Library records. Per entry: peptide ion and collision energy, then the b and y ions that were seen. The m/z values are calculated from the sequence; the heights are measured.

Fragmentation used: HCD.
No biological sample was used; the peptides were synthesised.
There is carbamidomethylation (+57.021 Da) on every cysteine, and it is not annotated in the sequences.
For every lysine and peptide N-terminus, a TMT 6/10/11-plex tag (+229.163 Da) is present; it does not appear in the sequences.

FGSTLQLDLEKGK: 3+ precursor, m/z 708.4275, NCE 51
376.276 32 y1+
377.239 61 b1+
395.781 5 y3++
433.297 69 y2+
434.260 53 b2+
460.302 2 y4++
516.845 5 y5++
521.292 86 b3+
622.340 100 b4+
735.424 30 b5+
790.555 7 y3+
863.482 26 b6+
919.598 3 y4+
976.567 4 b7+
1032.682 4 y5+
1091.593 17 b8+
1147.709 1 y6+
1204.677 1 b9+

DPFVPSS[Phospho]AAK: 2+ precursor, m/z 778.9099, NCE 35
345.197 100 b1+
376.276 38 y1+
442.250 8 b2+
447.313 9 y2+
518.350 14 y3+
589.318 43 b3+
688.387 61 b4+
869.433 6 y6+
872.472 2 b6+

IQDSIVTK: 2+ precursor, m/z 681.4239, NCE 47
343.254 59 b1+
376.276 68 y1+
471.313 28 b2+
477.323 53 y2+
576.392 23 y3+
586.340 100 b3+
673.372 70 b4+
689.476 7 y4+
776.508 11 y5+
786.456 26 b5+
885.524 12 b6+
891.535 5 y6+
1019.593 4 y7+

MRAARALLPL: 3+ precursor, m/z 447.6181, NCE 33
229.155 100 y2+
259.160 11 b2++
342.239 2 y3+
361.211 1 b1+
408.247 6 b5++
443.766 10 b6++
500.308 31 b7++
556.850 42 b8++
753.498 1 y7+
824.535 2 y8+

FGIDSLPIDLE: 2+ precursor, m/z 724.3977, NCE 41
148.060 16 y1+
261.145 11 y2+
376.171 1 y3+
377.239 13 b1+
434.260 20 b2+
547.344 18 b3+
586.308 3 y5+
662.371 100 b4+
749.403 97 b5+
862.487 43 b6+
959.540 3 b7+
1072.624 1 b8+
1187.651 5 b9+